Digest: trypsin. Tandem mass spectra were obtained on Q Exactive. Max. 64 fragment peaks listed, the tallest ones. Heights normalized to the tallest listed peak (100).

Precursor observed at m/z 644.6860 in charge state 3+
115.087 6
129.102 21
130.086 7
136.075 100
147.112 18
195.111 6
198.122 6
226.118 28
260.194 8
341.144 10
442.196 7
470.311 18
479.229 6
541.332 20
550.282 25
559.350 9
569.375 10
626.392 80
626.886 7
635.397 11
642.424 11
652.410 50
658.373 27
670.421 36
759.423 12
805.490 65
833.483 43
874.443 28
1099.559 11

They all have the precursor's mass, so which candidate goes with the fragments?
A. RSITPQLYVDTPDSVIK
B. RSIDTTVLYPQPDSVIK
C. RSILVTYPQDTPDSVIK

Option C: RSILVTYPQDTPDSVIK. b and y ion matches: 5 for A, 3 for B and 11 for C.

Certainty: 99%
Fragment assignments:
136.075,imm Y
805.490,a7
652.410,b6-H2O
833.483,b7
670.421,b6
226.118,internal-PQ
874.443,y8
658.373,y6
550.282,y10^2
129.102,y1-H2O
470.311,b4
147.112,y1
759.423,y7
642.424,a6
1099.559,y10
569.375,b5
341.144,internal-PQD
260.194,y2
130.086,y1-NH3
198.122,internal-PQ-CO